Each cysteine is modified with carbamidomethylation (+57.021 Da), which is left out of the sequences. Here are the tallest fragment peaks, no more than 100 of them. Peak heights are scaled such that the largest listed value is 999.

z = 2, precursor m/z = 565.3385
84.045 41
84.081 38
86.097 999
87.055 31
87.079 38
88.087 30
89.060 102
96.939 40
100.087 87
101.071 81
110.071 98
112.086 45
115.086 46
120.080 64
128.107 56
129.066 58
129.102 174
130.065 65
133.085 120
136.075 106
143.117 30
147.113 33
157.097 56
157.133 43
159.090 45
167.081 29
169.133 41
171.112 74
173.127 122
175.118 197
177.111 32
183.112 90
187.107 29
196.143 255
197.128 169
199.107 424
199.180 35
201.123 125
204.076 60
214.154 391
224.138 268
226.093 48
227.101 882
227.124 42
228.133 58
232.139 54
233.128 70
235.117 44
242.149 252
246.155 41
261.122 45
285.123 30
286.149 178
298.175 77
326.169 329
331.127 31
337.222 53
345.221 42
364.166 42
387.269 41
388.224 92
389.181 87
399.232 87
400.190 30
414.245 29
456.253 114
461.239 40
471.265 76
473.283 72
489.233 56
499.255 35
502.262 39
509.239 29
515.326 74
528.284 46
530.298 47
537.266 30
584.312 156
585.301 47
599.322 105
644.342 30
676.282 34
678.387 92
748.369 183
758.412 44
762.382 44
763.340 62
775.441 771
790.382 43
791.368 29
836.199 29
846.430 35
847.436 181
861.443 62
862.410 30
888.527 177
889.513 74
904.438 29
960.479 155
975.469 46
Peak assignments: 86.097 L/I immonium | 775.441 y6 | 214.154 a2 | 224.138 b2-H2O | 242.149 b2 | 175.118 y1 | 888.527 y7 | 136.075 Y immonium | 678.387 y5 | 388.224 y6++ | 389.181 int PYQ | 101.071 a1 | 515.326 y4 | 337.222 b3-H2O | 112.086 R-NH3 immonium | 758.412 y6-NH3 | 387.269 y3 | 84.045 Q-NH3 immonium | 502.262 int IPYQ
Interpretation: QIIPYQIVR (secure, 99%)
Modified residues: none
Calculated mass: 1128.6655 Da
Precursor mass error: -2.7 ppm
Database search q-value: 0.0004
Organism: Nitrospira moscoviensis
Residues whose order the peaks leave open: Q1-I2, I7-V8

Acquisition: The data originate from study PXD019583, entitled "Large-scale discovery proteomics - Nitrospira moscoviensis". The sample analysed here came from Nitrospira moscoviensis. Recorded for this sample: run type: fraction series; strain: M-1; genome: NZ_CP011801.1; material: cells; medium: NOB mineral salts medium with nitrite; setting: membrane bioreactor, steady state; extract: soluble protein fraction, high pH reversed-phase fractionated; fraction: high pH fraction 5. The proteins underwent trypsin digestion. The instrument used was Q Exactive.